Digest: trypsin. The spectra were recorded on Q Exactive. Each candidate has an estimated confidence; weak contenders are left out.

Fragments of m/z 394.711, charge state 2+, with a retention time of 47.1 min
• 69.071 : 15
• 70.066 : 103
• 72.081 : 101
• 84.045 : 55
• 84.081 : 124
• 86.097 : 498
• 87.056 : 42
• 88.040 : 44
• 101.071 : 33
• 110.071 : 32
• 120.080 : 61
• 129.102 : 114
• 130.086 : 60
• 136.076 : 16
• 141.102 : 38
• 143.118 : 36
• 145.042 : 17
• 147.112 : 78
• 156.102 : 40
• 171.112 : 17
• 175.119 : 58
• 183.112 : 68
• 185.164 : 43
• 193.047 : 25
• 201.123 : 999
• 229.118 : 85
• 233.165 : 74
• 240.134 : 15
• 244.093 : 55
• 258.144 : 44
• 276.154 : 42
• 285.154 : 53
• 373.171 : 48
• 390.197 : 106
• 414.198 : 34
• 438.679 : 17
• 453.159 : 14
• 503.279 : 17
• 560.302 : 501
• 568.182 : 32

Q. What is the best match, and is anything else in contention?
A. DLGLNEK
Confidence: 99%
Other candidates: none close

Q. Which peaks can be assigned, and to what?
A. 201.12 a2, 560.30 y5, 86.10 immonium L/I, 84.08 immonium K-NH3, 129.10 y1-H2O, 390.20 y3, 229.12 b2, 147.11 y1, 130.09 y1-NH3, 244.09 int(NE), 84.05 immonium E-H2O, 285.15 int(GLN), 373.17 y3-NH3, 258.14 a3, 88.04 a1, 87.06 immonium N, 276.15 y2, 143.12 int(LG-CO), 414.20 int(GLNE), 503.28 y4, 171.11 int(LG)

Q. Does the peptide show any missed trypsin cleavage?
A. None.

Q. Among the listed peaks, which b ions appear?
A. b2.

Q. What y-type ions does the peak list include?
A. y1, y2, y3, y4 and y5.